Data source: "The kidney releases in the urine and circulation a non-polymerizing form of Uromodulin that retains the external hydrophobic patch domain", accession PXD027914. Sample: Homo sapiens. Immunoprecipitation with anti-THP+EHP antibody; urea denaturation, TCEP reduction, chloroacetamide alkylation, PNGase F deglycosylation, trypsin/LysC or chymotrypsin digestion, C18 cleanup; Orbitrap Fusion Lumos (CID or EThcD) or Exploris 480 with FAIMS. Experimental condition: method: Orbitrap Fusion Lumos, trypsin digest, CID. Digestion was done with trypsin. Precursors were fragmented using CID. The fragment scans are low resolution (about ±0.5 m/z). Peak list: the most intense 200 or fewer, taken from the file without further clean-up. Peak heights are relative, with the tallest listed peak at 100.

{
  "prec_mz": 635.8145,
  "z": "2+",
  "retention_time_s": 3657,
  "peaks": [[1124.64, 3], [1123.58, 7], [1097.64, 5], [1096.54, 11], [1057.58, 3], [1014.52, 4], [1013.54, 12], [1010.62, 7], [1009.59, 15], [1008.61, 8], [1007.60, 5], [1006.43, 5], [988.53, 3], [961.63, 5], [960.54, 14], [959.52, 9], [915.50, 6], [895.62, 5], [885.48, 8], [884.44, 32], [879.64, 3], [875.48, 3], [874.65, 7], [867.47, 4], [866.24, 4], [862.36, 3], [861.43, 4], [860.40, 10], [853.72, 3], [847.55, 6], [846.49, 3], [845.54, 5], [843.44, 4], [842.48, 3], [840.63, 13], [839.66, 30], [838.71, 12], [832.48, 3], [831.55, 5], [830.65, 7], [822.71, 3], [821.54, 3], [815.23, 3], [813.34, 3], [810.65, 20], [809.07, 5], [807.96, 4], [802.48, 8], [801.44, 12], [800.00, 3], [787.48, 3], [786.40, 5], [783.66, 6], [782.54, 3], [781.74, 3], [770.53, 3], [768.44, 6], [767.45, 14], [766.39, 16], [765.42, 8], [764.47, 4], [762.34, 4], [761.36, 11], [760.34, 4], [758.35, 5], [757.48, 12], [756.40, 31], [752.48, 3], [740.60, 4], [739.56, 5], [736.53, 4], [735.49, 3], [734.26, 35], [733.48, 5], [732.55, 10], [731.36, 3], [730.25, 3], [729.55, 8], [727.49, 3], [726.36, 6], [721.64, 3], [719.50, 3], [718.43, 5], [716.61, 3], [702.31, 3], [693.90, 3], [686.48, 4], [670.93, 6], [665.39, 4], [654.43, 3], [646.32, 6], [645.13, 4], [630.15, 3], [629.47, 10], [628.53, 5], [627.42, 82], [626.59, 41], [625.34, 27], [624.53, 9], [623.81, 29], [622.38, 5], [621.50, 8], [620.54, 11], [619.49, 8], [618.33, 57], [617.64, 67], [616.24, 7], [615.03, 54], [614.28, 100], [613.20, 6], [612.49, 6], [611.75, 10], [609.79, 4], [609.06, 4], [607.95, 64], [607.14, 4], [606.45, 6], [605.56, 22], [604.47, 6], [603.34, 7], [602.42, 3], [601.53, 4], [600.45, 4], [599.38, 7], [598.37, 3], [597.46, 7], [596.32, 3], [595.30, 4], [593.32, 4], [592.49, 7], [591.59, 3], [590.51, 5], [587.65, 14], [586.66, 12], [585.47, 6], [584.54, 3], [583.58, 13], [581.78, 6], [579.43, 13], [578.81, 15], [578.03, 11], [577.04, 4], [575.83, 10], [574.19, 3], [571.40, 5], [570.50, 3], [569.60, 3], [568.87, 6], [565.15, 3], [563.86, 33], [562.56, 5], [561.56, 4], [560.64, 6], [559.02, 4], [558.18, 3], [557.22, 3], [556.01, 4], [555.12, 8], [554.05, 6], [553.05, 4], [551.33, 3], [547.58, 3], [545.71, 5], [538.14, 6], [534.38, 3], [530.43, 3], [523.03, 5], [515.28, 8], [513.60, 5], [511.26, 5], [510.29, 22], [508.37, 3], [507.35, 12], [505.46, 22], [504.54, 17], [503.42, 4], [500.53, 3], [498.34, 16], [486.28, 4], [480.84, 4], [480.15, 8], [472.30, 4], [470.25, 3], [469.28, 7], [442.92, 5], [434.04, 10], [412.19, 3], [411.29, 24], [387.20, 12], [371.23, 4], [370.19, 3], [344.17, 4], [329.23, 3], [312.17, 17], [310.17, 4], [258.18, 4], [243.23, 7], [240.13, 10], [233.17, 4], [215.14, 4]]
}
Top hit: (carb)-TLEQMDVVHR
Probability correct: 0.85
Also possible: another sequence or form (0.15)
Modifications: carbamylation on the N-terminus
Elemental formula: C52H87N17O18S
Mass error: +0.7 ppm
Share of listed intensity explained: 21%
Bonds covered: 9 of 9
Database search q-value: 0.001
Protein: Dipeptidase 1 (DPEP1, P16444)
Location: 98-107
Peak identities: [(312.17, "y_2"), (411.29, "y_3"), (510.29, "y_4"), (625.34, "y_5"), (756.40, "y_6"), (884.44, "y_7"), (1013.54, "y_8"), (507.35, "y_8++"), (563.86, "y_9++"), (258.18, "b_2"), (387.20, "b_3"), (515.28, "b_4"), (646.32, "b_5"), (761.36, "b_6"), (860.40, "b_7"), (959.52, "b_8"), (1096.54, "b_9"), (240.13, "b_2-H2O"), (498.34, "b_4-NH3 or y_8-H2O++"), (626.59, "precursor-H2O++"), (412.19, "y_3 isotope"), (511.26, "y_4 isotope"), (757.48, "y_6 isotope"), (762.34, "b_6 isotope"), (861.43, "b_7 isotope"), (885.48, "y_7 isotope"), (1014.52, "y_8 isotope"), (1097.64, "b_9 isotope")]